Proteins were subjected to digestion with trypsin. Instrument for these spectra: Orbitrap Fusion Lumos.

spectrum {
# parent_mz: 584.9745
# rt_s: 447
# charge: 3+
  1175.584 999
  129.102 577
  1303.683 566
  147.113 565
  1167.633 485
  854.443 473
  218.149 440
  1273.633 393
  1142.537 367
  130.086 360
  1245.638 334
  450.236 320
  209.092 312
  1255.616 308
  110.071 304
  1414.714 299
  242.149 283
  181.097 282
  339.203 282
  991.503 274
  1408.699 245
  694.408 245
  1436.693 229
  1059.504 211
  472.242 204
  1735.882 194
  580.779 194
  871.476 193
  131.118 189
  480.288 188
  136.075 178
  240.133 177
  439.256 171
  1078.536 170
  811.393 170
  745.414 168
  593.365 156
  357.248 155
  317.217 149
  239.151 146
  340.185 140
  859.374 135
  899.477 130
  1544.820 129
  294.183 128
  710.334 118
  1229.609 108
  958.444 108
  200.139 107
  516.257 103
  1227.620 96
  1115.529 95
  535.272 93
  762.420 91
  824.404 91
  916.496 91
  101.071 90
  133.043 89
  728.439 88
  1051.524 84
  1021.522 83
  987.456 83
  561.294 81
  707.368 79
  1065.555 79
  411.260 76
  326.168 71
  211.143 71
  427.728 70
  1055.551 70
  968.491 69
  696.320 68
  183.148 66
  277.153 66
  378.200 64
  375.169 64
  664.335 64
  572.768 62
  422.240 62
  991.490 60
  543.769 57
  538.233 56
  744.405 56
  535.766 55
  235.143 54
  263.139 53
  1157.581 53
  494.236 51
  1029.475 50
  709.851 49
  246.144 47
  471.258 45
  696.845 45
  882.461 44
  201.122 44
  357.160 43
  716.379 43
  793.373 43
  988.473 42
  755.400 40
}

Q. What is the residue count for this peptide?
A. 15 residues long.

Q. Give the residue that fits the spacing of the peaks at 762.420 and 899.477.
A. The gap amounts to 137.057; the matching residue is histidine (H) at residue mass 137.059.

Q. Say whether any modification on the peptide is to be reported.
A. Yes, it bears cyclisation to pyroglutamate on the N-terminus and carbamidomethylation on C9.

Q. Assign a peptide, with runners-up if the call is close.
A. [-17.0265]-QPLQKPSHC[+57.0215]TIYVAK
Probability: 0.99

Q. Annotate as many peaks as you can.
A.
immonium Q 101.071
immonium H 110.071
y1-H2O 129.102
y1-NH3 130.086
immonium C(cam) 133.043
immonium Y 136.075
y1 147.113
a2 181.097
int(PL-CO) 183.148
y2-H2O 200.139
y2-NH3 201.122
b2 209.092
int(PL) 211.143
y2 218.149
int(YV-CO) 235.143
int(LQ) 242.149
int(YV) 263.139
int(IY) 277.153
a3 294.183
y3 317.217
int(PLQ) 339.203
int(C[+57.0215]TI-H2O) 357.160
int(C[+57.0215]TI) 375.169
int(TIY) 378.200
a4 422.240
y7++ 427.728
b4 450.236
y4 480.288
int(C[+57.0215]TIY) 538.233
b10++ 580.779
y5 593.365
y6 694.408
y12-H2O++ 707.368
b12-H2O++ 709.851
b12-NH3++ 710.334
y12++ 716.379
b7-H2O 744.405
b7 762.420
y7 854.443
a8 871.476
b8 899.477
y8 991.503
b9 1059.504
y9 1078.536
b10-H2O 1142.537
y10-H2O 1157.581
y10 1175.584
a11 1245.638
b11-H2O 1255.616
b11 1273.633
y11 1303.683
a12 1408.699
y12-NH3 1414.714
b12 1436.693
y13 1544.820

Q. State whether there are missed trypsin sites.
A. No site was missed.

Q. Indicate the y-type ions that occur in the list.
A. y1, y2, y3, y4, y5, y6, y7, y8, y9, y10, y11, y12 and y13.

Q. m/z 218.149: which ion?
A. m/z 218.149 is assigned as y2, that is, the last 2 residues (AK), charge 1+.

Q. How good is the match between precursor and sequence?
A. Using the theoretical m/z of 584.9749, one obtains an error of -0.7 ppm.